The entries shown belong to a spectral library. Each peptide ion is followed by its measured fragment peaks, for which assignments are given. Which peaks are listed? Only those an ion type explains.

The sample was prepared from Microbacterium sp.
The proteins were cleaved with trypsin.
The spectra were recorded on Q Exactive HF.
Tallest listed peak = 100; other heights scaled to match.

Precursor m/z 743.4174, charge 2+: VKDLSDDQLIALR
175.12 / 19% <y1>,
343.20 / 21% <b3>,
359.24 / 25% <y3>,
713.47 / 22% <y6>,
1030.55 / 64% <y9>,
1143.65 / 19% <y10>,
1258.65 / 100% <y11>
Est. probability: 0.98

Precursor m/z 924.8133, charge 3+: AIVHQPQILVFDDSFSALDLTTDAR
246.16 / 96% <y2>,
549.31 / 58% <b5>,
563.28 / 24% <y5>,
676.36 / 34% <y6>,
774.43 / 26% <b7>,
791.39 / 89% <y7>,
887.50 / 35% <b8>,
904.47 / 65% <y8>,
975.50 / 60% <y9>,
1000.59 / 77% <b9>,
1062.54 / 100% <y10>,
1099.66 / 71% <b10>
Est. probability: 0.99